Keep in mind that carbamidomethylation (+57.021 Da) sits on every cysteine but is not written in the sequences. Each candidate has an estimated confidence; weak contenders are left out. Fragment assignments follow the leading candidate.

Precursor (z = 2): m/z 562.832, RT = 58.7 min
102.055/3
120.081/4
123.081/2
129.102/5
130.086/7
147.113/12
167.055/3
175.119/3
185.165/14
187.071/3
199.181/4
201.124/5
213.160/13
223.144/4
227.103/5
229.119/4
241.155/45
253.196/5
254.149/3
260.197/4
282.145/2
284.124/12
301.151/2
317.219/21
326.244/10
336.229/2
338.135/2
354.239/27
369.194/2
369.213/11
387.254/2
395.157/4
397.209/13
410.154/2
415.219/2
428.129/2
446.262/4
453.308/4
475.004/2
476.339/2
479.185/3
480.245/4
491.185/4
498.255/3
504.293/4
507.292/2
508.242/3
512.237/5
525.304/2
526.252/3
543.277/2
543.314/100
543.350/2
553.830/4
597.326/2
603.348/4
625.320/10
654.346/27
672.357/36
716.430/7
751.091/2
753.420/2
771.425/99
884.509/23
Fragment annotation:
y1+ +K 147.113
y2+ +I 260.197
y3+ +G 317.219
y4+ +E 446.262
y5+ +P 543.314
y6+ +E 672.357
y7+ +V 771.425
y8+ +I 884.509
b2+ +(+27.99)-VL 241.155
b3+ +I 354.239
b4+ +V 453.308
y1-H2O+ 129.102
y1-NH3+ 130.086
y5-H2O+ 525.304
y6-H2O+ 654.346
y7-H2O+ 753.420
b2-H2O+ 223.144
b3-H2O+ 336.229
a2+ 213.160
a3+ 326.244
parent-H2O++ 553.830
internal EG 187.071
internal VE-CO 201.124
internal EP 227.103
internal VE 229.119
internal PEG 284.124
internal PEGI 397.209
imm. E 102.055
Best hit: (+27.99)-VLIVEPEGIK
Estimated confidence: 80%
Not ruled out: something else, probability 20%
Precursor neutral mass: 1123.649 Da

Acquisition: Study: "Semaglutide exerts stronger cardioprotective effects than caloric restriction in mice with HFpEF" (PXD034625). The sample was obtained from Mus musculus. Recorded for this sample: material: blood plasma. Digestion of the proteins employed trypsin. Fragmented using HCD.